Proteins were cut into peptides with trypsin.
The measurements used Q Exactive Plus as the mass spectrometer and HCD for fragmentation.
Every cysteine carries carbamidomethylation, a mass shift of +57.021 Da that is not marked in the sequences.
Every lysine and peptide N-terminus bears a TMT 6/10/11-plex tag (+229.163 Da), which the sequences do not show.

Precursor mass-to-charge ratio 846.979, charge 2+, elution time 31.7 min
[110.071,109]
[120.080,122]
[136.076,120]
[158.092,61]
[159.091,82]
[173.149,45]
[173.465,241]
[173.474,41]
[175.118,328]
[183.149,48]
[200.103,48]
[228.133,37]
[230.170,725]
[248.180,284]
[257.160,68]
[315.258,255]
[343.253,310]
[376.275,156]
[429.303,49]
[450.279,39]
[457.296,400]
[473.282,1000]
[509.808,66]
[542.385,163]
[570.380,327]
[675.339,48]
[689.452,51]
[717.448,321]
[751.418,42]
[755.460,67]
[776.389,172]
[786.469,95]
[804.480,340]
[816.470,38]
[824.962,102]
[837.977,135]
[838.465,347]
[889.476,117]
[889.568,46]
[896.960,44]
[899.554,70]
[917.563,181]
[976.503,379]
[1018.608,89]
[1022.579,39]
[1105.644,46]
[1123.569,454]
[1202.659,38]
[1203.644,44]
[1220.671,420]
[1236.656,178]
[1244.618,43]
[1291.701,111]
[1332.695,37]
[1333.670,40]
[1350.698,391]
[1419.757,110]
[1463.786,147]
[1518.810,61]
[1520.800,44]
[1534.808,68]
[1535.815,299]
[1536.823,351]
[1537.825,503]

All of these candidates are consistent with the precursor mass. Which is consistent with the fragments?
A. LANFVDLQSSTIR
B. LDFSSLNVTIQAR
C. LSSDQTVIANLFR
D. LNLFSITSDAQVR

D, that is, LNLFSITSDAQVR. Matching b and y ions: 4 for A, 4 for B, 4 for C and 20 for D.

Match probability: 0.99
Matched peaks: 473.28 y4, 230.17 whole tag, 1123.57 y10, 1220.67 b9, 457.30 b2, 1350.70 y12, 976.50 y9, 838.47 precursor-NH3++, 804.48 b5, 175.12 y1, 570.38 b3, 717.45 b4, 343.25 b1, 315.26 a1, 917.56 b6, 1236.66 y11, 776.39 y7, 542.39 a3, 837.98 precursor-H2O++, 120.08 F immonium, 889.48 y8, 1291.70 b10, 1419.76 b11, 786.47 b5-H2O, 1018.61 b7, 899.55 b6-H2O, 257.16 y2-NH3, 158.09 y1-NH3, 689.45 a4, 429.30 a2, 200.10 int(AQ), 675.34 y6, 1105.64 b8, 889.57 a6, 1203.64 b9-NH3, 1333.67 y12-NH3, 1202.66 b9-H2O, 1332.70 y12-H2O, 228.13 int(NL)